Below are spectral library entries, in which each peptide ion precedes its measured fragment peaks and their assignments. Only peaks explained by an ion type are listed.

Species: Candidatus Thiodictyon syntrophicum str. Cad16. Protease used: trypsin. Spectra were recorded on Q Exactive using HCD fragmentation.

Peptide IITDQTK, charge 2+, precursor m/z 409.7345
129.102 | 6 y1-H2O
130.086 | 2 y1-NH3
147.113 | 6 y1
189.087 | 5 internal TD-CO
199.181 | 78 a2
212.103 | 5 internal QT-H2O
215.139 | 2 internal IT
217.082 | 5 internal TD
227.176 | 11 b2
230.114 | 3 internal QT
230.150 | 5 y2-H2O
244.093 | 5 internal DQ
248.160 | 19 y2
327.128 | 1 internal TDQ-H2O
345.140 | 11 internal TDQ
358.208 | 13 y3-H2O
359.192 | 17 y3-NH3
376.219 | 14 y3
446.189 | 8 internal TDQT
473.239 | 2 y4-H2O
491.247 | 13 y4
574.283 | 7 y5-H2O
592.294 | 100 y5
687.367 | 12 y6-H2O
705.379 | 25 y6
Conf.: firm

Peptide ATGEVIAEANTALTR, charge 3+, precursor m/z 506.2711
145.097 | 21 a2
155.082 | 23 b2-H2O
173.092 | 45 b2
175.119 | 40 y1
286.138 | 22 internal GEV
288.119 | 25 internal TGE
389.250 | 37 y3
458.223 | 29 b5
460.286 | 100 y4
561.333 | 26 y5
675.376 | 36 y6
858.435 | 37 y8-NH3
875.458 | 29 y8
946.489 | 35 y9
Conf.: firm